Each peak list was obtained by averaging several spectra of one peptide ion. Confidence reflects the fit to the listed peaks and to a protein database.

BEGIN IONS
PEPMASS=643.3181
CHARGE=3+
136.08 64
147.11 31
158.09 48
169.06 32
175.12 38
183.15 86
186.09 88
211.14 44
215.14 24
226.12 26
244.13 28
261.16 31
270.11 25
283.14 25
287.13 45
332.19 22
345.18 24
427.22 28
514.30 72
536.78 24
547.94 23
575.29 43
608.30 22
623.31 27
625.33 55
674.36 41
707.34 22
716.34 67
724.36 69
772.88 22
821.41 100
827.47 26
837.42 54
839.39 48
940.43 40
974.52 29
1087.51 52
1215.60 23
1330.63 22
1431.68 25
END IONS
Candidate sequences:
1) NATPITN[Deamidated]KFTN[Deamidated]TSGFANK, probability 0.99
Modifications: deamidation on N7 and deamidation on N11 | Molecular formula: C84H130N22O30 | Bond coverage: 14 of 17 | Protein: Outer membrane porin F (ompF, P02931) | Position in protein: 258-275 | Protein's organism: Escherichia coli
Annotation: 147.11 = y1+ | 261.16 = y2+ | 332.19 = y3+ | 623.31 = y6+ | 724.36 = y7+ | 839.39 = y8+ | 940.43 = y9+ | 1087.51 = y10+ | 1215.60 = y11+ | 608.30 = y11++ | 1330.63 = y12+ | 1431.68 = y13+ | 716.34 = y13++ | 772.88 = y14++ | 821.41 = y15++ | 547.94 = y15+++ | 186.09 = b2+ | 287.13 = b3+ | 244.13 = y2-NH3+ | 707.34 = y7-NH3+ | 169.06 = b2-NH3+ | 270.11 = b3-NH3+ | 158.09 = a2+ | 183.15 = internal PI-CO | 211.14 = internal PI | 215.14 = internal IT | 345.18 = internal TN[Deamidated]K | 427.22 = internal PITN[Deamidated]

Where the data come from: The sample analysed here came from Escherichia coli. How were the ions fragmented? By HCD.